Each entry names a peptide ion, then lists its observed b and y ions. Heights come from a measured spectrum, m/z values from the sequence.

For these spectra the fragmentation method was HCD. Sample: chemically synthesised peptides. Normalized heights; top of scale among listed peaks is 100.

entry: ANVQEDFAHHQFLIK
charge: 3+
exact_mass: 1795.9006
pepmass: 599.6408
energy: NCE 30
147.11, 34.3 "y1";
186.09, 100.0 "b2";
187.14, 1.4 "y3++";
260.20, 21.4 "y2";
285.16, 28.6 "b3";
373.28, 8.0 "y3";
393.24, 2.6 "y6++";
461.77, 8.6 "y7++";
497.29, 4.7 "y8++";
506.73, 3.0 "b9++";
520.35, 7.8 "y4";
570.82, 14.0 "y9++";
628.33, 19.3 "y10++";
648.41, 7.0 "y5";
692.85, 54.8 "y11++";
712.82, 2.1 "b12++";
756.88, 36.0 "y12++";
785.47, 15.9 "y6";
806.42, 37.5 "y13++";
825.90, 1.8 "b14++";
863.44, 4.9 "y14++";
922.53, 8.0 "y7";
993.56, 4.4 "y8";
1140.63, 2.1 "y9";
1255.66, 2.2 "y10";
1384.70, 1.6 "y11"
//

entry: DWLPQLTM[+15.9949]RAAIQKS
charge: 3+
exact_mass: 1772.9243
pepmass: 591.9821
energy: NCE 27
106.05, 2.0 "y1";
234.14, 2.6 "y2";
302.11, 50.4 "b2";
362.20, 1.6 "y3";
415.20, 7.7 "b3";
460.75, 0.3 "y8++";
475.29, 0.7 "y4";
511.28, 1.3 "y9++";
567.82, 1.5 "y10++";
617.36, 0.4 "y6";
631.85, 2.2 "y11++";
680.37, 100.0 "y12++";
736.92, 23.2 "y13++";
1021.55, 0.4 "y9";
1134.63, 0.5 "y10"
//

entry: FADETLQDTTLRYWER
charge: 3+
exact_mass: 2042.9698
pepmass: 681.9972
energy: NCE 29
175.12, 7.1 "y1";
219.11, 16.4 "b2";
334.14, 6.1 "b3";
562.80, 16.9 "y8++";
620.31, 5.8 "y9++";
677.31, 1.5 "b6";
684.34, 17.6 "y10++";
740.88, 22.2 "y11++";
791.40, 41.5 "y12++";
809.41, 1.3 "y5";
855.93, 26.6 "y13++";
913.44, 100.0 "y14++";
948.96, 40.7 "y15++"
//

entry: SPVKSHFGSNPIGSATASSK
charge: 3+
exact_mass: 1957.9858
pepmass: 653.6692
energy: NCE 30
147.11, 4.8 "y1";
185.09, 10.2 "b2";
234.14, 2.1 "y2";
284.16, 5.4 "b3";
321.18, 5.2 "y3";
392.21, 8.2 "b7++";
392.21, 8.2 "y4";
420.72, 4.6 "b8++";
459.75, 42.4 "y10++";
464.24, 6.3 "b9++";
493.26, 6.9 "y5";
516.77, 1.2 "y11++";
521.26, 46.2 "b10++";
564.30, 7.0 "y6";
569.79, 29.5 "b11++";
626.33, 14.1 "b12++";
636.35, 6.5 "b6";
651.33, 10.6 "y7";
654.84, 2.0 "b13++";
662.33, 1.3 "y14++";
708.35, 100.0 "y8";
774.38, 4.6 "y16++";
783.41, 2.2 "b7";
784.40, 1.5 "b16++";
821.44, 17.1 "y9";
838.42, 8.3 "y17++";
840.44, 3.5 "b8";
887.96, 6.2 "y18++";
918.49, 41.4 "y10";
927.47, 4.7 "b9";
1032.53, 1.8 "y11";
1041.51, 22.6 "b10";
1176.59, 2.2 "y13"
//

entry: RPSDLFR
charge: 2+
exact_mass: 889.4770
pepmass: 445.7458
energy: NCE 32
175.12, 66.2 "y1";
254.16, 4.4 "b2";
319.17, 0.6 "y5++";
322.19, 5.2 "y2";
341.19, 2.1 "b3";
358.69, 1.3 "b6++";
367.70, 20.7 "y6++";
435.27, 91.2 "y3";
456.22, 100.0 "b4";
550.30, 7.5 "y4";
569.30, 48.9 "b5";
637.33, 18.1 "y5";
716.37, 35.1 "b6";
734.38, 97.6 "y6"
//

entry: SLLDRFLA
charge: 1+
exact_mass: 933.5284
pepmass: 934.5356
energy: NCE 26
506.31, 100.0 "y4";
585.34, 50.2 "b5";
732.40, 15.8 "b6";
845.49, 42.1 "b7"
//

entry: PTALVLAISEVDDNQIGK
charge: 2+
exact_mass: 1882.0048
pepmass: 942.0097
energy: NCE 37
147.11, 6.7 "y1";
199.11, 25.7 "b2";
204.13, 19.2 "y2";
270.14, 100.0 "b3";
317.22, 14.8 "y3";
383.23, 83.7 "b4";
445.28, 5.3 "y4";
482.30, 30.5 "b5";
559.32, 16.9 "y5";
595.38, 12.5 "b6";
666.42, 8.0 "b7";
674.35, 12.4 "y6";
789.37, 11.2 "y7";
888.44, 6.5 "y8";
1104.52, 10.8 "y10";
1217.60, 4.1 "y11";
1288.64, 7.6 "y12";
1401.72, 6.0 "y13"
//

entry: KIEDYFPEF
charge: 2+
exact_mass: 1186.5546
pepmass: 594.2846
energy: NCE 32
166.09, 90.9 "y1";
295.13, 9.0 "y2";
371.23, 9.3 "b3";
392.18, 68.2 "y3";
486.26, 13.4 "b4";
649.32, 34.5 "b5";
796.39, 100.0 "b6";
1022.48, 18.1 "b8"
//

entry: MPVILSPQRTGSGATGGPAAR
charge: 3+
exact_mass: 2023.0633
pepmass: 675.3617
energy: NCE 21
175.12, 4.0 "y1";
229.10, 9.0 "b2";
328.17, 33.6 "b3";
441.25, 25.1 "b4";
528.29, 8.8 "y6";
554.34, 24.6 "b5";
629.34, 4.9 "y7";
634.34, 4.3 "b12++";
641.37, 11.2 "b6";
643.83, 3.7 "y14++";
692.36, 60.2 "y15++";
698.37, 6.7 "b14++";
735.87, 100.0 "y16++";
748.90, 9.5 "b15++";
792.42, 93.0 "y17++";
848.96, 55.9 "y18++";
898.49, 35.7 "y19++";
947.02, 20.4 "y20++"
//

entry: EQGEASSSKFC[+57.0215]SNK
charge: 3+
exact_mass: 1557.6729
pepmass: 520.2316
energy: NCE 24
147.11, 0.9 "y1";
258.11, 7.3 "b2";
315.13, 0.3 "b3";
348.19, 1.3 "y3";
392.19, 1.4 "y6++";
435.71, 3.3 "y7++";
479.23, 10.8 "y8++";
508.22, 11.3 "y4";
522.74, 35.4 "y9++";
558.26, 61.2 "y10++";
622.78, 8.6 "y11++";
651.29, 100.0 "y12++";
655.29, 3.1 "y5";
715.32, 1.5 "y13++";
783.38, 0.4 "y6";
870.41, 0.3 "y7";
957.45, 0.5 "y8";
1044.48, 0.3 "y9"
//

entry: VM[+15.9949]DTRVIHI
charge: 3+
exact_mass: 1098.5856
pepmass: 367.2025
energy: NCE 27
132.10, 25.2 "y1";
247.11, 7.3 "b2";
269.16, 62.7 "y2";
310.15, 11.8 "b5++";
319.21, 2.1 "y5++";
359.68, 8.9 "b6++";
362.14, 18.6 "b3";
369.73, 100.0 "y6++";
382.24, 4.9 "y3";
416.22, 1.9 "b7++";
427.25, 39.7 "y7++";
481.31, 4.0 "y4";
484.75, 2.3 "b8++";
500.77, 97.0 "y8++";
619.29, 19.0 "b5";
637.41, 1.3 "y5";
718.36, 9.2 "b6";
738.46, 5.0 "y6";
831.44, 20.7 "b7";
853.49, 3.0 "y7"
//

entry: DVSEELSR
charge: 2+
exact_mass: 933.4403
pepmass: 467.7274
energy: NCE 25
175.12, 1.7 "y1";
215.10, 25.4 "b2";
262.15, 3.9 "y2";
302.13, 3.3 "b3";
317.16, 0.2 "y5++";
360.68, 6.3 "y6++";
375.24, 5.6 "y3";
410.21, 1.1 "y7++";
431.18, 0.6 "b4";
504.28, 14.7 "y4";
560.22, 0.7 "b5";
633.32, 11.6 "y5";
720.35, 100.0 "y6"
//

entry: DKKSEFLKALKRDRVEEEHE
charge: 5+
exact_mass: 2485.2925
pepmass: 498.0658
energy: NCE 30
148.06, 100.0 "y1";
244.13, 12.3 "b2";
285.12, 10.2 "y2";
326.19, 5.8 "b8+++";
368.19, 4.2 "b6++";
414.16, 3.6 "y3";
424.73, 5.0 "b7++";
504.26, 34.7 "y12+++";
524.30, 4.1 "b9++";
546.96, 70.4 "y13+++";
584.65, 50.1 "y14+++";
588.30, 12.2 "b5";
633.67, 25.8 "y15+++";
705.70, 23.5 "y17+++";
734.73, 26.1 "b18+++"
//